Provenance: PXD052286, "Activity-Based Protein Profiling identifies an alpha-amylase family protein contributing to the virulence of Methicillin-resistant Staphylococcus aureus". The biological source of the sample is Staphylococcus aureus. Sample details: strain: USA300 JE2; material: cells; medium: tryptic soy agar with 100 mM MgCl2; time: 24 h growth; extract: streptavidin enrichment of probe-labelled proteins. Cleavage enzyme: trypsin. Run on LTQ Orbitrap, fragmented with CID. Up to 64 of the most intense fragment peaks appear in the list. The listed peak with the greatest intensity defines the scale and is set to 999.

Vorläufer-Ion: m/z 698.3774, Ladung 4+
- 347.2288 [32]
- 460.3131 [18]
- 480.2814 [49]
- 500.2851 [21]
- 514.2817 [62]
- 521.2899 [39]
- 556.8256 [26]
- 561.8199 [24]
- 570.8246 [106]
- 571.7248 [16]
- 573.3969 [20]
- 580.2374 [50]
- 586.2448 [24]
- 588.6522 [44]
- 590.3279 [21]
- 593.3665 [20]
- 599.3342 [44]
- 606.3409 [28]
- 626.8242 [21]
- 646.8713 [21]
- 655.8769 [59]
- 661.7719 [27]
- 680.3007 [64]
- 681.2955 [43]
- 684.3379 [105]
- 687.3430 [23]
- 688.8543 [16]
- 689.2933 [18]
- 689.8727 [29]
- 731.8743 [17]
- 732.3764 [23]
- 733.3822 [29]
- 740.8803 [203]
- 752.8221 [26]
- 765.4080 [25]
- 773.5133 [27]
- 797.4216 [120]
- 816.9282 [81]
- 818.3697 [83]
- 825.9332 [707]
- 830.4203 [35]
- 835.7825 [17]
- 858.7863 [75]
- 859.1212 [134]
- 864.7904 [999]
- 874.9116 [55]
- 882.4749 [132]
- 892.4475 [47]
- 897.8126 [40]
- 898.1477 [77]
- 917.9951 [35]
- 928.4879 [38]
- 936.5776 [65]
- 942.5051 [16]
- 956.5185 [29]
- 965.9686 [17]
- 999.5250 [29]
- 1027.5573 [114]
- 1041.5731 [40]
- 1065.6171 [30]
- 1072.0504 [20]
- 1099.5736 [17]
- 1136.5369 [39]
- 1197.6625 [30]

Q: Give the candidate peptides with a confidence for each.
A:
  VVSLLHGSYALGLLDAEDKDTIYVAK (confident, 99%)

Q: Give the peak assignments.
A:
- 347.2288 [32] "unknown"
- 460.3131 [18] "unknown"
- 480.2814 [49] "y4"
- 500.2851 [21] "unknown"
- 514.2817 [62] "b10 2+"
- 521.2899 [39] "unknown"
- 556.8256 [26] "unknown"
- 561.8199 [24] "b11-H2O 2+"
- 570.8246 [106] "b11 2+"
- 571.7248 [16] "unknown"
- 573.3969 [20] "unknown"
- 580.2374 [50] "unknown"
- 586.2448 [24] "unknown"
- 588.6522 [44] "y16 3+"
- 590.3279 [21] "b12-H2O 2+"
- 593.3665 [20] "y5"
- 599.3342 [44] "b12 2+"
- 606.3409 [28] "unknown"
- 626.8242 [21] "y11 2+"
- 646.8713 [21] "b13-H2O 2+"
- 655.8769 [59] "b13 2+"
- 661.7719 [27] "unknown"
- 680.3007 [64] "unknown"
- 681.2955 [43] "unknown"
- 684.3379 [105] "y12 2+"
- 687.3430 [23] "unknown"
- 688.8543 [16] "unknown"
- 689.2933 [18] "unknown"
- 689.8727 [29] "unknown"
- 731.8743 [17] "y13-H2O 2+"
- 732.3764 [23] "y13-H2O 2+ isotope"
- 733.3822 [29] "b21 3+"
- 740.8803 [203] "y13 2+"
- 752.8221 [26] "unknown"
- 765.4080 [25] "unknown"
- 773.5133 [27] "unknown"
- 797.4216 [120] "y14 2+"
- 816.9282 [81] "y15-H2O 2+"
- 818.3697 [83] "unknown"
- 825.9332 [707] "y15 2+"
- 830.4203 [35] "unknown"
- 835.7825 [17] "y23 3+"
- 858.7863 [75] "unknown"
- 859.1212 [134] "unknown"
- 864.7904 [999] "y24 3+"
- 874.9116 [55] "unknown"
- 882.4749 [132] "y16 2+"
- 892.4475 [47] "unknown"
- 897.8126 [40] "y25 3+"
- 898.1477 [77] "y25 3+ isotope"
- 917.9951 [35] "y17 2+"
- 928.4879 [38] "unknown"
- 936.5776 [65] "unknown"
- 942.5051 [16] "unknown"
- 956.5185 [29] "b9"
- 965.9686 [17] "unknown"
- 999.5250 [29] "y18 2+"
- 1027.5573 [114] "b10"
- 1041.5731 [40] "unknown"
- 1065.6171 [30] "unknown"
- 1072.0504 [20] "unknown"
- 1099.5736 [17] "b21 2+"
- 1136.5369 [39] "unknown"
- 1197.6625 [30] "b12"

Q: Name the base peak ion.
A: The peak at m/z 864.7904 belongs to y24 3+, i.e. the last 24 residues (SLLHGSYALGLLDAEDKDTIYVAK), charge 3+.

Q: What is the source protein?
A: Glutamine--fructose-6-phosphate aminotransferase [isomerizing] (glmS, P64227), residues 149 to 174.

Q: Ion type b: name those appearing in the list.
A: b9, b10, b11, b12, b13 and b21.

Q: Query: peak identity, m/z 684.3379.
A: The ion observed at m/z 684.3379 is y12 2+. It represents the last 12 residues (DAEDKDTIYVAK), charge 2+.